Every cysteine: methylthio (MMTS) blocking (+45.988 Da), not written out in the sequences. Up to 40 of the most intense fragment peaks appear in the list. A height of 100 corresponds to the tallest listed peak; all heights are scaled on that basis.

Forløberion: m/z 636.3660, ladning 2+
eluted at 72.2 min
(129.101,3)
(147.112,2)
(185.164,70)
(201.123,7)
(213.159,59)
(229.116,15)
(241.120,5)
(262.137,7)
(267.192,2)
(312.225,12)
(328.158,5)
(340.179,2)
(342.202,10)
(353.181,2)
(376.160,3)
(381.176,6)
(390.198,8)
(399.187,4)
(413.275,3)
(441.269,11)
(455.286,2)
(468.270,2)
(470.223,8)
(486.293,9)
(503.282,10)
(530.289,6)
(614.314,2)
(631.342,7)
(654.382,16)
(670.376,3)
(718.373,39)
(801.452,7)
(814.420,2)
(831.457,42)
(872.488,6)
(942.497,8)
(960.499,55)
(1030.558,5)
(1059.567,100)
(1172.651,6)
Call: VIVELSQLQDK (prob. 99%)
Mods: none | Mass error: +3.3 ppm | Matched intensity: 85% | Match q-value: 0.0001 | Precursor neutral mass: 1270.717 Da
Fragment matches: 129.10 = y(1)-H2O, 147.11 = y(1), 185.16 = a(2), 201.12 = LS internal, 213.16 = b(2), 229.12 = VE internal, 262.14 = y(2), 312.23 = b(3), 342.20 = IVE internal, 390.20 = y(3), 413.28 = a(4), 441.27 = b(4), 455.29 = IVEL internal, 503.28 = y(4), 530.29 = y(9)++, 614.31 = y(5)-NH3, 631.34 = y(5), 718.37 = y(6), 831.46 = y(7), 942.50 = y(8)-H2O, 960.50 = y(8), 1059.57 = y(9), 1172.65 = y(10)

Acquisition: This sample is of Paramecium triaurelia origin. Anti-FLAG M2 agarose IP of whole-cell lysates; on-bead TCEP/MMTS reduction-alkylation and trypsin digestion; nano-LC RP-18 (0-35% ACN, 160 min) on an Orbitrap Elite with data-dependent MS/MS; label-free quantification. Experimental condition: strain: 51; material: whole cells; time: about 1.5 h before onset of autogamy; extract: anti-FLAG immunoprecipitation. Proteins were subjected to digestion with trypsin. The measurements were made on LTQ Orbitrap Elite.